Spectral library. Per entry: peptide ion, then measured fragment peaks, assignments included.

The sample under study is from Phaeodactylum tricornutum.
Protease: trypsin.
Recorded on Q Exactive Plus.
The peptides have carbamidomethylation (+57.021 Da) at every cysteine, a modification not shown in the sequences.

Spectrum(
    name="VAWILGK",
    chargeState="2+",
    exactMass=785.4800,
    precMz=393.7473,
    peakList=[(55.055, 4), (70.066, 10), (72.081, 100, "immonium V"), (84.045, 3), (84.081, 10, "immonium K-NH3"), (86.097, 45, "immonium L/I"), (99.475, 2), (102.055, 5), (110.071, 4), (120.081, 9), (129.102, 15, "y1-H2O"), (130.065, 1), (130.086, 5, "y1-NH3"), (132.081, 1), (136.076, 8), (143.118, 34, "a2"), (147.112, 11, "y1"), (149.023, 1), (157.133, 1), (159.091, 17, "immonium W"), (170.059, 3), (171.112, 15, "b2"), (175.118, 8), (183.112, 1), (186.123, 4, "y2-H2O"), (187.086, 4), (193.096, 1), (197.128, 2), (199.180, 3), (201.123, 1), (204.134, 23, "y2"), (230.129, 1, "internal AW-CO"), (246.155, 1), (255.147, 1), (258.123, 15, "internal AW"), (272.175, 14, "internal WI-CO"), (300.171, 11, "internal WI"), (317.217, 32, "y3"), (318.182, 1), (357.192, 1, "b3"), (371.205, 6, "internal AWI"), (385.673, 4), (430.302, 11, "y4"), (501.338, 1), (616.378, 5, "y5"), (687.414, 4, "y6")]
)
Assignment confidence: almost certain